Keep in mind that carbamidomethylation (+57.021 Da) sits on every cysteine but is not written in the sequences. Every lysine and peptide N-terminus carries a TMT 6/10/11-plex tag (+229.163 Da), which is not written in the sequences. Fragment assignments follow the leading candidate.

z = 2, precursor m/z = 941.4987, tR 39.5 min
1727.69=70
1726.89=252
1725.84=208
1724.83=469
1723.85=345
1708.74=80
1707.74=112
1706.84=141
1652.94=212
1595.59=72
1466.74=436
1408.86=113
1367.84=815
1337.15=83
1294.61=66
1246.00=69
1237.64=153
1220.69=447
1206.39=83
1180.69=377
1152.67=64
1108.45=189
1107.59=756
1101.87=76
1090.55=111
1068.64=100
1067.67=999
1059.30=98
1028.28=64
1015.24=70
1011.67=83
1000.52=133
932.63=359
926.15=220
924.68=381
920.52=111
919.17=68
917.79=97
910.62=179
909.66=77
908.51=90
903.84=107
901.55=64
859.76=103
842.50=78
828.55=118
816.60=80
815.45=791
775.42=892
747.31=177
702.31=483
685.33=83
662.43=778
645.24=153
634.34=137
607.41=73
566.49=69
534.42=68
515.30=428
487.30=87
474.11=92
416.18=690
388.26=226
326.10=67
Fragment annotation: 388.26 a2; 416.18 b2; 487.30 a3; 515.30 b3; 634.34 a4; 645.24 y6; 662.43 b4; 685.33 y7-17; 702.31 y7; 775.42 b5; 815.45 y8; 816.60 y8 iso1; 910.62 a6; 920.52 b6-18; 932.63 prec-18^2; 1067.67 b7; 1068.64 b7 iso1; 1090.55 y10-17; 1107.59 y10; 1108.45 y10 iso1; 1152.67 a8; 1180.69 b8; 1220.69 y11; 1237.64 b9; 1294.61 b10; 1367.84 y12; 1408.86 b11; 1466.74 y13
ID: GEVFLYEIGGNIGER [99%]
Calculated monoisotopic mass: 1880.9835 Da; Mass error: -0.4 ppm; Matched intensity: 68%; Bond coverage: 9 of 14; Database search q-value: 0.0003; From protein: Rho GTPase-activating protein 18 (ARHGAP18, Q8N392); Protein positions: 622-636; Species: Homo sapiens

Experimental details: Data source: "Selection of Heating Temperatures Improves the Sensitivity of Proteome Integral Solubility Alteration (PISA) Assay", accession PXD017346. In terms of species, the sample is from Homo sapiens. Conditions of this sample: material: cell line lysate. Protease used: trypsin. MS2 spectra: CID, acquired on Orbitrap Fusion. Low-resolution MS/MS; allow 0.5 m/z on fragment masses.